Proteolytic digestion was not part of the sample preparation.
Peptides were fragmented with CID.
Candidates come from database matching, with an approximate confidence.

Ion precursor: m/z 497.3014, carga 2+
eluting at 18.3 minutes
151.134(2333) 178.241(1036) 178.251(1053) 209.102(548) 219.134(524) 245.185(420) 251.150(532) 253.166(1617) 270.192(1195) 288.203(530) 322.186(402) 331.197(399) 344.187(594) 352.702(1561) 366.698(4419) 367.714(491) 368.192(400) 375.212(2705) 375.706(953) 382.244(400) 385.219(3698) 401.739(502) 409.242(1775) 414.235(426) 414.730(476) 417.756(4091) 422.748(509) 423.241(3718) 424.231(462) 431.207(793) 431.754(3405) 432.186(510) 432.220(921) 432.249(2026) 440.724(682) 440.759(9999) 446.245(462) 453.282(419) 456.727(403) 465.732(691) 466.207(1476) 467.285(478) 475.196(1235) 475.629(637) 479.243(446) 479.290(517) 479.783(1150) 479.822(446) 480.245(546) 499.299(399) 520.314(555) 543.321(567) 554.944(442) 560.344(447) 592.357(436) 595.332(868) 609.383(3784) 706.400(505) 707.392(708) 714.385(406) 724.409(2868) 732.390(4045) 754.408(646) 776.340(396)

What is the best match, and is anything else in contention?
1. IRDRAHIL [99%]

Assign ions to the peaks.
int AH (209.10), y2 (245.19), int HI (251.15), b2-NH3 (253.17), b2 (270.19), int AHI (322.19), b6-NH3++ (366.70), b3-NH3 (368.19), b6++ (375.21), y3 (382.24), b3 (385.22), b7-H2O++ (422.75), b7-NH3++ (423.24), b7++ (431.75), y7-NH3++ (432.25), y7++ (440.76), y4 (453.28), y5-NH3 (592.36), b5-NH3 (595.33), y5 (609.38), y6-H2O (706.40), y6 (724.41), b6-NH3 (732.39)